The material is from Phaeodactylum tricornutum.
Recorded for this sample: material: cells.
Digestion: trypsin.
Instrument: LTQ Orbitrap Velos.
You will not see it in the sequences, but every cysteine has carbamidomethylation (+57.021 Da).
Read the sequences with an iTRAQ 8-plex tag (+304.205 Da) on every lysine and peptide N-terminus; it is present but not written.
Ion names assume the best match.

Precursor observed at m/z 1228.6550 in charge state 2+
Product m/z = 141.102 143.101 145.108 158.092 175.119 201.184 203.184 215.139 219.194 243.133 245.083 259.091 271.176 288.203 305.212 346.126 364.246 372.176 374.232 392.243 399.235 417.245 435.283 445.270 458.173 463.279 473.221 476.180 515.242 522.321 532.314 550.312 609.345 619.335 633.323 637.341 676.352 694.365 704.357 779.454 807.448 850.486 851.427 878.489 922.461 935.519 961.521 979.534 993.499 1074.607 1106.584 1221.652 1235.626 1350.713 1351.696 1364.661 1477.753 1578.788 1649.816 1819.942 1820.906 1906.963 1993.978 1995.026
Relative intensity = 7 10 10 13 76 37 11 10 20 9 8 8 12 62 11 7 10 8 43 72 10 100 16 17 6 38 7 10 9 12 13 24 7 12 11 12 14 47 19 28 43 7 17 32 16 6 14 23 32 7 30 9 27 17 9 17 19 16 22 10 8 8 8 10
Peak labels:
158.092 → y1-NH3
175.119 → y1
215.139 → int. TL
243.133 → int. LE
259.091 → int. EE
271.176 → y2-NH3
288.203 → y2
305.212 → tag ion
346.126 → int. TN[Deamidated]E
364.246 → a1
372.176 → int. LEE
392.243 → b1
399.235 → y3-H2O
417.245 → y3
435.283 → a2
445.270 → b2-H2O
463.279 → b2
473.221 → int. TLEE
515.242 → y4-NH3
522.321 → a3
550.312 → b3
619.335 → b4-H2O
633.323 → y5
637.341 → b4
676.352 → b5-H2O
694.365 → b5
704.357 → y6
779.454 → a6
807.448 → b6
850.486 → a7
851.427 → y7
878.489 → b7
922.461 → y8
961.521 → b8-H2O
979.534 → b8
993.499 → y9
1074.607 → b9-H2O
1106.584 → y10
1221.652 → b10
1235.626 → y11
1350.713 → b11
1364.661 → y12
1477.753 → y13
1578.788 → y14
1649.816 → y15
1819.942 → y17
1906.963 → y18
1993.978 → y19
Suggested sequence: SASSGLATLEEIAAFATN[Deamidated]ELR
Confidence: 0.99
PTMs: deamidation on N18 | Elemental formula: C99[13C]7H174N27[15N]O38 | Intensity explained: 83% | Order not fixed by the main ion series: T17-N18